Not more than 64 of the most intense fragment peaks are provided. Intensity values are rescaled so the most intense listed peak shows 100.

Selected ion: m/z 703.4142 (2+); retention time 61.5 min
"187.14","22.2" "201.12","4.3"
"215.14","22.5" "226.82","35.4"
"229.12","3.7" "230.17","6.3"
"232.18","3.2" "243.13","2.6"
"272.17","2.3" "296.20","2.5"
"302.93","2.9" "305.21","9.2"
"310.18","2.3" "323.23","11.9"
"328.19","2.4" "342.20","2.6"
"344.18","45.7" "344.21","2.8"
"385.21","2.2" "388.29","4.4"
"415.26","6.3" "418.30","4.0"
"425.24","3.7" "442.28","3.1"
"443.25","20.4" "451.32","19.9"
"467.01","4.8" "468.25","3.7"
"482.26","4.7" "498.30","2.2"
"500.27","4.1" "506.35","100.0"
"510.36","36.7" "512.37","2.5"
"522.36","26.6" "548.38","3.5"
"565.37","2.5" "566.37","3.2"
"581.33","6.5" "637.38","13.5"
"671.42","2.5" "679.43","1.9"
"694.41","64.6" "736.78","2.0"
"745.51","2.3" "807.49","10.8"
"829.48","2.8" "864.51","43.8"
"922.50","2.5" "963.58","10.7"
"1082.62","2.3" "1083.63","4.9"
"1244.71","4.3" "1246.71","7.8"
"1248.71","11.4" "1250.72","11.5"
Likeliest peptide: TIEVVGIGDAK[TMTpro] (prob. 0.99)
Molecular formula: C56[13C]7H109N13[15N]2O20 | Bonds covered: 9 of 10 | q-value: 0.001 | From protein: Uncharacterized protein (Bd0674, Q6MQ13) | Observed mass: 1404.814 Da | Order not shown by the fragments: T1-I2
Peak assignments: 187.14 a2, 201.12 internal EV-CO, 215.14 b2, 229.12 internal EV, 243.13 internal IE, 305.21 tag ion, 310.18 internal EVV-H2O, 328.19 internal EVV, 342.20 internal IEV, 344.18 b3, 385.21 internal EVVG, 415.26 a4, 425.24 b4-H2O, 443.25 b4, 451.32 y1, 522.36 y2, 581.33 b6-H2O, 637.38 y3, 694.41 y4, 807.49 y5, 864.51 y6, 963.58 y7

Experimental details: The protease used was trypsin. Source instrument: Orbitrap Fusion Lumos.